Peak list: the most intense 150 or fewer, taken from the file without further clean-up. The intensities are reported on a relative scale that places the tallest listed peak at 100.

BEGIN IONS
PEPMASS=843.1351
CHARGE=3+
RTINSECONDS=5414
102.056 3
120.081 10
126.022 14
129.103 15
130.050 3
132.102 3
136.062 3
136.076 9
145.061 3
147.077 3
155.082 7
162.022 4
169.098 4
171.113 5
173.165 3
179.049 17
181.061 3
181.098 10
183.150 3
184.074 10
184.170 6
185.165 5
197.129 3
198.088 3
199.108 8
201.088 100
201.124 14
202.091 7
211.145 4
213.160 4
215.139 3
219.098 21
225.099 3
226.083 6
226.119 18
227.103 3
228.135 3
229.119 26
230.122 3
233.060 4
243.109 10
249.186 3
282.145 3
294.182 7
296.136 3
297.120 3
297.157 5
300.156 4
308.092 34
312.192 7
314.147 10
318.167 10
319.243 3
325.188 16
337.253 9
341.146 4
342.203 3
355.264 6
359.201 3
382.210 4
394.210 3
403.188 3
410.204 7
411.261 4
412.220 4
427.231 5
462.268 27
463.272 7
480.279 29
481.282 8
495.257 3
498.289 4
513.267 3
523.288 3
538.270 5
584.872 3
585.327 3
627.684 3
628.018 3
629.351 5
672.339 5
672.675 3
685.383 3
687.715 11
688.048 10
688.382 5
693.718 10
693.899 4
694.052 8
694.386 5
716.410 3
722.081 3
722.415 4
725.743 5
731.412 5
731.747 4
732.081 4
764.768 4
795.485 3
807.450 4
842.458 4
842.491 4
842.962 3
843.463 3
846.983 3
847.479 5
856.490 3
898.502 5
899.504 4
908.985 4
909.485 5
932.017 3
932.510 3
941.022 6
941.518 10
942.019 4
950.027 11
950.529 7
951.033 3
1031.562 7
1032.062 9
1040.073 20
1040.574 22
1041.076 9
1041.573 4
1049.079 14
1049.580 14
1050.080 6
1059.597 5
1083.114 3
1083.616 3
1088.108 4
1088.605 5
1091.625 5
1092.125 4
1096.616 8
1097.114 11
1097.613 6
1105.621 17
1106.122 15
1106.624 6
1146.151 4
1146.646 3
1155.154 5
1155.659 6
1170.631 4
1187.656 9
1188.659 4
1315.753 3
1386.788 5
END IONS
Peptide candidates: {"QNAILVRYTQKAPQVSTPTLVEA": "very strong, 99%"}
Theoretical neutral mass: 2526.3806 Da
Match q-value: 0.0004
Source protein: Albumin (Alb, P07724)
Taxon: Mus musculus
Measured neutral mass: 2526.383 Da
Matched peaks: 102.056 (imm(E)); 136.076 (imm(Y)); 169.098 (int. AP); 171.113 (int. TP-CO); 181.098 (int. TP-H2O); 185.165 (int. LV-CO); 197.129 (int. TL-H2O); 199.108 (int. TP); 201.088 (y2-H2O); 201.124 (int. VE-CO); 202.091 (y2-H2O isotope); 213.160 (int. LV); 215.139 (int. TL); 219.098 (y2); 225.099 (b2-H2O); 226.083 (b2-NH3); 226.119 (int. PQ); 228.135 (int. QV); 229.119 (int. VE); 230.122 (int. VE isotope); 243.109 (b2); 294.182 (int. PTL-H2O); 296.136 (b3-H2O); 297.120 (b3-NH3); 297.157 (int. APQ); 300.156 (y3-H2O); 312.192 (int. PTL); 314.147 (b3); 318.167 (y3); 325.188 (int. PQV); 342.203 (int. LVE); 410.204 (b4-NH3); 411.261 (int. PTLV); 412.220 (int. PQVS); 427.231 (b4); 513.267 (int. PQVST); 523.288 (b5-NH3); 585.327 (b10-H2O^2+); 629.351 (y6); 685.383 (b12-NH3^2+); 693.899 (b12^2+); 795.485 (b7); 846.983 (b15-H2O^2+); 847.479 (b15-NH3^2+); 941.022 (b17-H2O^2+); 941.518 (b8-NH3); 950.027 (b17^2+); 950.529 (b17^2+ isotope); 951.033 (b17^2+ 2nd isotope); 1040.073 (b19-H2O^2+); 1040.574 (b19-H2O^2+ isotope); 1041.076 (b19-H2O^2+ 2nd isotope); 1041.573 (b19-H2O^2+ 3rd isotope); 1049.079 (b19^2+); 1049.580 (b19^2+ isotope); 1050.080 (b19^2+ 2nd isotope); 1059.597 (b9); 1096.616 (b20-H2O^2+); 1097.114 (b20-H2O^2+ isotope); 1097.613 (b20-H2O^2+ 2nd isotope); 1105.621 (b20^2+); 1106.122 (b20^2+ isotope); 1106.624 (b20^2+ 2nd isotope); 1146.151 (b21-H2O^2+); 1146.646 (b21-H2O^2+ isotope); 1155.154 (b21^2+); 1155.659 (b21^2+ isotope); 1170.631 (b10-NH3); 1187.656 (b10); 1188.659 (b10 isotope); 1315.753 (b11); 1386.788 (b12)

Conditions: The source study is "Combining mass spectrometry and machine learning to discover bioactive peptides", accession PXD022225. The biological material was derived from Mus musculus. Data were acquired on peptides that had not been treated with a protease. Which fragmentation method? HCD.